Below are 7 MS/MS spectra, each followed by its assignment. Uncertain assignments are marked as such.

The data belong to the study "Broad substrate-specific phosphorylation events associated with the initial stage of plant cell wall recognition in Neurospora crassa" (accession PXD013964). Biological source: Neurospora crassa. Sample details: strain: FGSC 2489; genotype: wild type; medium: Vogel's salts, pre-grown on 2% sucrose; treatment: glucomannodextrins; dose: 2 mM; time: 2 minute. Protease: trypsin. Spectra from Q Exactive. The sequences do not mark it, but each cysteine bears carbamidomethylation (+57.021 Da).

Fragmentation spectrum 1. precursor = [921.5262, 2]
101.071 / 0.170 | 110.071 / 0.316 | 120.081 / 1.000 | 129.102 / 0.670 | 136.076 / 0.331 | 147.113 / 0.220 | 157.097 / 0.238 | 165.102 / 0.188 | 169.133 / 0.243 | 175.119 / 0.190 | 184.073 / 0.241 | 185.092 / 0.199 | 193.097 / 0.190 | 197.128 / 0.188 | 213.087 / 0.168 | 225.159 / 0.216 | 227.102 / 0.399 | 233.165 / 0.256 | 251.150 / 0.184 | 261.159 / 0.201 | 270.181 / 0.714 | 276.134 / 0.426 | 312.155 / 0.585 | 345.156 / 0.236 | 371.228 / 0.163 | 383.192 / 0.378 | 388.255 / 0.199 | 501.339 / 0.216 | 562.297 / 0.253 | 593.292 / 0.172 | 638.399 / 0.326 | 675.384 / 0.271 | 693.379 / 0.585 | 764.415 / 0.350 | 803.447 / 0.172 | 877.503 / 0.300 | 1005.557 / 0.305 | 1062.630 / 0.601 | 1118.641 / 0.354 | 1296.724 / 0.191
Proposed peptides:
#1 GVIFQSFPDVLHLQLK picked at isotope +1 0.98
Chemical formula: C88H137N21O22
Explained intensity: 49%
Order not shown by the fragments: G1-V2, F4-Q5, S6-F7, P8-L11, Q14-L15
Assigned peaks:
101.071 / 0.170 [imm. Q] | 110.071 / 0.316 [imm. H] | 120.081 / 1.000 [imm. F] | 129.102 / 0.670 [a_2] | 136.076 / 0.331 [n/a] | 147.113 / 0.220 [y_1] | 157.097 / 0.238 [b_2] | 165.102 / 0.188 [n/a] | 169.133 / 0.243 [n/a] | 175.119 / 0.190 [n/a] | 184.073 / 0.241 [n/a] | 185.092 / 0.199 [n/a] | 193.097 / 0.190 [n/a] | 197.128 / 0.188 [n/a] | 213.087 / 0.168 [n/a] | 225.159 / 0.216 [n/a] | 227.102 / 0.399 [n/a] | 233.165 / 0.256 [n/a] | 251.150 / 0.184 [n/a] | 261.159 / 0.201 [n/a] | 270.181 / 0.714 [b_3] | 276.134 / 0.426 [n/a] | 312.155 / 0.585 [int(PDV)] | 345.156 / 0.236 [n/a] | 371.228 / 0.163 [y_3-NH3] | 383.192 / 0.378 [n/a] | 388.255 / 0.199 [y_3] | 501.339 / 0.216 [y_4] | 562.297 / 0.253 [int(PDVLH)] | 593.292 / 0.172 [n/a] | 638.399 / 0.326 [y_5] | 675.384 / 0.271 [int(PDVLHL)] | 693.379 / 0.585 [n/a] | 764.415 / 0.350 [n/a] | 803.447 / 0.172 [n/a] | 877.503 / 0.300 [n/a] | 1005.557 / 0.305 [n/a] | 1062.630 / 0.601 [y_9] | 1118.641 / 0.354 [n/a] | 1296.724 / 0.191 [y_11]

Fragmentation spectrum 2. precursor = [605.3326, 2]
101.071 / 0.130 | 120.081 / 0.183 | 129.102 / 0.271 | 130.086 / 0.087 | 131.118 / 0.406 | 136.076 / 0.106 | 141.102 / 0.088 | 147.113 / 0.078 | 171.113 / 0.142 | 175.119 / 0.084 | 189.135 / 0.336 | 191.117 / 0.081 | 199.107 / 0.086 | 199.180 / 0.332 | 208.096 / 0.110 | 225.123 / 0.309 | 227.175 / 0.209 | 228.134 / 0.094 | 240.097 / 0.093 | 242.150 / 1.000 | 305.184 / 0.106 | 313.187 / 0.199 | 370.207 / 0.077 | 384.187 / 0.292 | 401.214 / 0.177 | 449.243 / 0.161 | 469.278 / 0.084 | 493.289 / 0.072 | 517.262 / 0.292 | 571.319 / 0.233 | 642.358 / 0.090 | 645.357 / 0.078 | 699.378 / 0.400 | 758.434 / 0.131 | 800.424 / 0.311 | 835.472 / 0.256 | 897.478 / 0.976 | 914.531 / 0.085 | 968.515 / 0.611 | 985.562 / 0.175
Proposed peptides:
#1 LQAPTGAGLPD[Methyl]R 0.65
#2 LQAPTGAGLPDR[Methyl] 0.25
Positional isomers that this scan does not fully resolve.
Assigned peaks (best match):
101.071 / 0.130 [imm. Q] | 120.081 / 0.183 [n/a] | 129.102 / 0.271 [n/a] | 130.086 / 0.087 [n/a] | 131.118 / 0.406 [n/a] | 136.076 / 0.106 [n/a] | 141.102 / 0.088 [n/a] | 147.113 / 0.078 [n/a] | 171.113 / 0.142 [int(GL)] | 175.119 / 0.084 [y_1] | 189.135 / 0.336 [n/a] | 191.117 / 0.081 [n/a] | 199.107 / 0.086 [int(PT)] | 199.180 / 0.332 [n/a] | 208.096 / 0.110 [n/a] | 225.123 / 0.309 [b_2-NH3] | 227.175 / 0.209 [n/a] | 228.134 / 0.094 [n/a] | 240.097 / 0.093 [n/a] | 242.150 / 1.000 [b_2] | 305.184 / 0.106 [n/a] | 313.187 / 0.199 [b_3] | 370.207 / 0.077 [n/a] | 384.187 / 0.292 [y_3-NH3] | 401.214 / 0.177 [y_3] | 449.243 / 0.161 [y_9^2] | 469.278 / 0.084 [n/a] | 493.289 / 0.072 [n/a] | 517.262 / 0.292 [n/a] | 571.319 / 0.233 [y_5] | 642.358 / 0.090 [y_6] | 645.357 / 0.078 [n/a] | 699.378 / 0.400 [y_7] | 758.434 / 0.131 [n/a] | 800.424 / 0.311 [y_8] | 835.472 / 0.256 [n/a] | 897.478 / 0.976 [y_9] | 914.531 / 0.085 [n/a] | 968.515 / 0.611 [y_10] | 985.562 / 0.175 [n/a]

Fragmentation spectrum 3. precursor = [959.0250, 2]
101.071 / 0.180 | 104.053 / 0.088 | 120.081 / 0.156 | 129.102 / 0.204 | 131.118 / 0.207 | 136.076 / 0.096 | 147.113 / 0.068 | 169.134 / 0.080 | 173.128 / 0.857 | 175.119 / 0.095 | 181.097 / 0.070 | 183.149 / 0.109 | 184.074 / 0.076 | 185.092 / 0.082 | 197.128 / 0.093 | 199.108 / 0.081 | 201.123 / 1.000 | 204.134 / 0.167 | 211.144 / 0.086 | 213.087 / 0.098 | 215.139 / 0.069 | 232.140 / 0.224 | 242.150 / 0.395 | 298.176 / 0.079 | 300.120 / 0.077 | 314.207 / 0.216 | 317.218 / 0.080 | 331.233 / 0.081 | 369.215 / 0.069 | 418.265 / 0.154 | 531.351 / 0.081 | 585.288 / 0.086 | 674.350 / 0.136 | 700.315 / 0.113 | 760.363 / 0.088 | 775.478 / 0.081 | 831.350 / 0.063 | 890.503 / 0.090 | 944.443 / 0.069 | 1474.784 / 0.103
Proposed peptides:
#1 TVLQPDSTALDMLLTLGK picked at isotope +1 0.98
Chemical formula: C84H146N20O28S
Explained intensity: 68%
Order not shown by the fragments: T1-V2, P5-L10, M12-L13
Assigned peaks:
101.071 / 0.180 [imm. Q] | 104.053 / 0.088 [imm. M] | 120.081 / 0.156 [n/a] | 129.102 / 0.204 [y_1-H2O] | 131.118 / 0.207 [n/a] | 136.076 / 0.096 [n/a] | 147.113 / 0.068 [y_1] | 169.134 / 0.080 [n/a] | 173.128 / 0.857 [a_2] | 175.119 / 0.095 [n/a] | 181.097 / 0.070 [n/a] | 183.149 / 0.109 [n/a] | 184.074 / 0.076 [n/a] | 185.092 / 0.082 [int(PD-CO)] | 197.128 / 0.093 [int(LT-H2O)] | 199.108 / 0.081 [n/a] | 201.123 / 1.000 [b_2] | 204.134 / 0.167 [y_2] | 211.144 / 0.086 [n/a] | 213.087 / 0.098 [int(PD)] | 215.139 / 0.069 [int(LT)] | 232.140 / 0.224 [n/a] | 242.150 / 0.395 [int(LQ)] | 298.176 / 0.079 [n/a] | 300.120 / 0.077 [int(PDS)] | 314.207 / 0.216 [b_3] | 317.218 / 0.080 [y_3] | 331.233 / 0.081 [n/a] | 369.215 / 0.069 [n/a] | 418.265 / 0.154 [y_4] | 531.351 / 0.081 [y_5] | 585.288 / 0.086 [int(PDSTAL)] | 674.350 / 0.136 [n/a] | 700.315 / 0.113 [n/a] | 760.363 / 0.088 [n/a] | 775.478 / 0.081 [y_7] | 831.350 / 0.063 [n/a] | 890.503 / 0.090 [y_8] | 944.443 / 0.069 [n/a] | 1474.784 / 0.103 [y_14]

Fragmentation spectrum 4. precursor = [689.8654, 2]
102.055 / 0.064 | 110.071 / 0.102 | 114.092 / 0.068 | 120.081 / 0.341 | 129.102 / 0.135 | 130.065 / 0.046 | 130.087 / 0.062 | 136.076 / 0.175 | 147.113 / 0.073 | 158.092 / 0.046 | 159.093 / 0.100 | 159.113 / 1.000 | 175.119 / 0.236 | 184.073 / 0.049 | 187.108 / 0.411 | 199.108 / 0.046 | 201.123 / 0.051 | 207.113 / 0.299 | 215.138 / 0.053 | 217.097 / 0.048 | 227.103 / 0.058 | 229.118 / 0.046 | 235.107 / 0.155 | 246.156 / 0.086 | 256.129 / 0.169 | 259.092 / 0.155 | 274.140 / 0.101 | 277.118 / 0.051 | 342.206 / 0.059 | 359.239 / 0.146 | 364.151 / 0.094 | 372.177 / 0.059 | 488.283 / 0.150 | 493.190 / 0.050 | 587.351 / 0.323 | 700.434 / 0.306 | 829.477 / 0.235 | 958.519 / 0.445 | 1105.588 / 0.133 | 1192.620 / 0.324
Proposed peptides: unidentified

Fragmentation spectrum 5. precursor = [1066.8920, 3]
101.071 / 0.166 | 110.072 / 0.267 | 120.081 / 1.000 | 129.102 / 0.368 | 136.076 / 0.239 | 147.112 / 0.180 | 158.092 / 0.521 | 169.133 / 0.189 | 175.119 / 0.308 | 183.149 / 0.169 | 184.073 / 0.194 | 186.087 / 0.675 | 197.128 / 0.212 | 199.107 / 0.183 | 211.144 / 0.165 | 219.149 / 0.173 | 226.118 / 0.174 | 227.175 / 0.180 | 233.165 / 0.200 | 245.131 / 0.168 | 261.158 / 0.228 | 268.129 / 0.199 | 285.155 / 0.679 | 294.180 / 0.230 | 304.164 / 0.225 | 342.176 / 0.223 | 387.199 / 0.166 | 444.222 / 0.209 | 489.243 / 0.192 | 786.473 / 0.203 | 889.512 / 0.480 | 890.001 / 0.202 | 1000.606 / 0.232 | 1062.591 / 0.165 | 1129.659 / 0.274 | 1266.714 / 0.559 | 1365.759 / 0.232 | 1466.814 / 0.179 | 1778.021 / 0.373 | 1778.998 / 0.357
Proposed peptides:
#1 NAVGFVDQEDTMLPTLTVHETILNSALLR picked at isotope +1 0.90
Chemical formula: C140H229N37O46S
Explained intensity: 69%
Order not shown by the fragments: N1-A2, V6-L13, P14-L16, T21-I22, L23-L28
Assigned peaks:
101.071 / 0.166 [imm. Q] | 110.072 / 0.267 [imm. H] | 120.081 / 1.000 [imm. F] | 129.102 / 0.368 [n/a] | 136.076 / 0.239 [n/a] | 147.112 / 0.180 [n/a] | 158.092 / 0.521 [a_2] | 169.133 / 0.189 [n/a] | 175.119 / 0.308 [y_1] | 183.149 / 0.169 [int(LP-CO)] | 184.073 / 0.194 [n/a] | 186.087 / 0.675 [b_2] | 197.128 / 0.212 [n/a] | 199.107 / 0.183 [int(PT)] | 211.144 / 0.165 [int(LP)] | 219.149 / 0.173 [n/a] | 226.118 / 0.174 [n/a] | 227.175 / 0.180 [int(IL)] | 233.165 / 0.200 [n/a] | 245.131 / 0.168 [int(ML)] | 261.158 / 0.228 [n/a] | 268.129 / 0.199 [b_3-NH3] | 285.155 / 0.679 [b_3] | 294.180 / 0.230 [n/a] | 304.164 / 0.225 [int(VGF)] | 342.176 / 0.223 [b_4] | 387.199 / 0.166 [n/a] | 444.222 / 0.209 [n/a] | 489.243 / 0.192 [b_5] | 786.473 / 0.203 [y_7] | 889.512 / 0.480 [y_16^2] | 890.001 / 0.202 [n/a] | 1000.606 / 0.232 [y_9] | 1062.591 / 0.165 [n/a] | 1129.659 / 0.274 [y_10] | 1266.714 / 0.559 [y_11] | 1365.759 / 0.232 [y_12] | 1466.814 / 0.179 [y_13] | 1778.021 / 0.373 [y_16] | 1778.998 / 0.357 [n/a]

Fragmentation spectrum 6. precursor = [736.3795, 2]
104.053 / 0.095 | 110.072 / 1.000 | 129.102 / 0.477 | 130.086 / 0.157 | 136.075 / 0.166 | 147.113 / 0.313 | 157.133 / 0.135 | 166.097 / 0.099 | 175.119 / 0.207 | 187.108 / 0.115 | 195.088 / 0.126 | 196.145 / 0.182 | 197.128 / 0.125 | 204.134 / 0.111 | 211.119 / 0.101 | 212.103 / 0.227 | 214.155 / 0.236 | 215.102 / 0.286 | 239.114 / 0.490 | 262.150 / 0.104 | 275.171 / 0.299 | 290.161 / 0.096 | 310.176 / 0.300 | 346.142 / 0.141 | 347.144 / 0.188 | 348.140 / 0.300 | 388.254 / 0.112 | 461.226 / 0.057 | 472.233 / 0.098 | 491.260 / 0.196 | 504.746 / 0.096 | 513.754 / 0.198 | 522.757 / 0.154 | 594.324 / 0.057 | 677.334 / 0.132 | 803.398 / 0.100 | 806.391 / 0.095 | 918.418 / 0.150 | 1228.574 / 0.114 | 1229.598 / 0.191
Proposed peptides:
#1 HTILEHETTVYK picked at isotope +1 0.70
Assigned peaks:
104.053 / 0.095 [n/a] | 110.072 / 1.000 [imm. H] | 129.102 / 0.477 [y_1-H2O] | 130.086 / 0.157 [y_1-NH3] | 136.075 / 0.166 [imm. Y] | 147.113 / 0.313 [y_1] | 157.133 / 0.135 [n/a] | 166.097 / 0.099 [n/a] | 175.119 / 0.207 [n/a] | 187.108 / 0.115 [n/a] | 195.088 / 0.126 [n/a] | 196.145 / 0.182 [n/a] | 197.128 / 0.125 [n/a] | 204.134 / 0.111 [n/a] | 211.119 / 0.101 [a_2] | 212.103 / 0.227 [n/a] | 214.155 / 0.236 [n/a] | 215.102 / 0.286 [n/a] | 239.114 / 0.490 [b_2] | 262.150 / 0.104 [n/a] | 275.171 / 0.299 [n/a] | 290.161 / 0.096 [n/a] | 310.176 / 0.300 [y_2] | 346.142 / 0.141 [n/a] | 347.144 / 0.188 [n/a] | 348.140 / 0.300 [n/a] | 388.254 / 0.112 [n/a] | 461.226 / 0.057 [n/a] | 472.233 / 0.098 [b_8-H2O^2] | 491.260 / 0.196 [n/a] | 504.746 / 0.096 [n/a] | 513.754 / 0.198 [n/a] | 522.757 / 0.154 [b_9-H2O^2] | 594.324 / 0.057 [b_5] | 677.334 / 0.132 [n/a] | 803.398 / 0.100 [n/a] | 806.391 / 0.095 [n/a] | 918.418 / 0.150 [n/a] | 1228.574 / 0.114 [n/a] | 1229.598 / 0.191 [n/a]

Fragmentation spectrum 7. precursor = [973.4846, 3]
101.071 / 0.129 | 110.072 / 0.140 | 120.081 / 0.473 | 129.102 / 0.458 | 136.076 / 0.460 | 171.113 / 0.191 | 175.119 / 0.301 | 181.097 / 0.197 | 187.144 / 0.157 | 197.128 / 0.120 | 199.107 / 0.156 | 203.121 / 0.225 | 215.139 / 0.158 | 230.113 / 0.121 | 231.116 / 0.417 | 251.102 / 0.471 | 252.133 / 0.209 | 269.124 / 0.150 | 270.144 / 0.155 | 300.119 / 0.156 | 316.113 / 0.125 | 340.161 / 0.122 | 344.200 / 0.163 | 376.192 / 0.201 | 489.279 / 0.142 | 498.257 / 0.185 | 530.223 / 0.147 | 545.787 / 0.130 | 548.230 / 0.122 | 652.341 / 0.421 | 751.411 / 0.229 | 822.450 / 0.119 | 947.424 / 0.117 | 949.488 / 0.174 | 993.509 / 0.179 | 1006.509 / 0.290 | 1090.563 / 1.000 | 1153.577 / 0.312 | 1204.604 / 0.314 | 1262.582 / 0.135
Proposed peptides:
#1 DYPTAIDFYTQALTLNPGNAVYLSNR picked at isotope +1 0.85
Chemical formula: C132H197N33O42
Explained intensity: 71%
Order not shown by the fragments: D1-A5, I6-L15, G18-N19, S24-N25
Assigned peaks:
101.071 / 0.129 [imm. Q] | 110.072 / 0.140 [n/a] | 120.081 / 0.473 [imm. F] | 129.102 / 0.458 [n/a] | 136.076 / 0.460 [imm. Y] | 171.113 / 0.191 [int(AV)] | 175.119 / 0.301 [y_1] | 181.097 / 0.197 [int(PT-H2O)] | 187.144 / 0.157 [int(LT-CO)] | 197.128 / 0.120 [int(LT-H2O)] | 199.107 / 0.156 [int(PT)] | 203.121 / 0.225 [n/a] | 215.139 / 0.158 [int(LT)] | 230.113 / 0.121 [int(TQ)] | 231.116 / 0.417 [n/a] | 251.102 / 0.471 [a_2] | 252.133 / 0.209 [int(PTA-H2O)] | 269.124 / 0.150 [int(NPG)] | 270.144 / 0.155 [int(PTA)] | 300.119 / 0.156 [n/a] | 316.113 / 0.125 [n/a] | 340.161 / 0.122 [int(PGNA)] | 344.200 / 0.163 [n/a] | 376.192 / 0.201 [y_3] | 489.279 / 0.142 [y_4] | 498.257 / 0.185 [int(PTAID)] | 530.223 / 0.147 [b_5-H2O] | 545.787 / 0.130 [y_10^2] | 548.230 / 0.122 [b_5] | 652.341 / 0.421 [y_5] | 751.411 / 0.229 [y_6] | 822.450 / 0.119 [y_7] | 947.424 / 0.117 [n/a] | 949.488 / 0.174 [n/a] | 993.509 / 0.179 [y_9] | 1006.509 / 0.290 [n/a] | 1090.563 / 1.000 [y_10] | 1153.577 / 0.312 [n/a] | 1204.604 / 0.314 [y_11] | 1262.582 / 0.135 [n/a]